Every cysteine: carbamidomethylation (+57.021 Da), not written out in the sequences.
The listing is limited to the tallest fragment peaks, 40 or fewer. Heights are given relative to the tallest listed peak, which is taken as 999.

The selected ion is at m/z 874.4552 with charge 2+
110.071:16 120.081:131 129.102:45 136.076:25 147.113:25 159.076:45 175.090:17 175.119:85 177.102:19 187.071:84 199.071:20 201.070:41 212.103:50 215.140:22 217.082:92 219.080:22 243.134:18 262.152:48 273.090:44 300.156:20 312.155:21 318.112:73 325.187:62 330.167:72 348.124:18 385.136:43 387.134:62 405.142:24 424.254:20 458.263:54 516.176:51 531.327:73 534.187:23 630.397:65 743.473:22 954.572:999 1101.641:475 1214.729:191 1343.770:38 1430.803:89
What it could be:
#1 DAMSELFPNLVGLVSR (99%)
Formula: C77H126N20O24S
Theoretical neutral mass: 1746.8975 Da
Share of listed intensity explained: 91%
Backbone bonds with an ion: 11 of 15
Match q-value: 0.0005
Order taken from the database: D1-A2, P8-N9, G12-V14
Peak labels: F immonium 120.081; a2 159.076; y1 175.119; b2 187.071; SE-H2O internal 199.071; MS-H2O internal 201.070; PN internal 212.103; EL-CO internal 215.140; SE internal 217.082; MS internal 219.080; EL internal 243.134; y2 262.152; SEL-H2O internal 312.155; b3 318.112; PNL internal 325.187; SEL internal 330.167; MSE internal 348.124; b4-H2O 387.134; b4 405.142; PNLV internal 424.254; b5-H2O 516.176; y5 531.327; b5 534.187; y6 630.397; y7 743.473; y9 954.572; y10 1101.641; y11 1214.729; y12 1343.770; y13 1430.803

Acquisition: Species listed for the study: Spodoptera frugiperda and Trichoplusia ni. Recorded for this sample: strain: Sf21; material: cells; extract: tryptic peptides, high pH reversed-phase prefractionated; method: MaxQuant Andromeda peak list, HCD FTMS. Protease for the digest: trypsin. Multiply charged fragments may be listed at their singly charged m/z, since the data were charge-deconvoluted.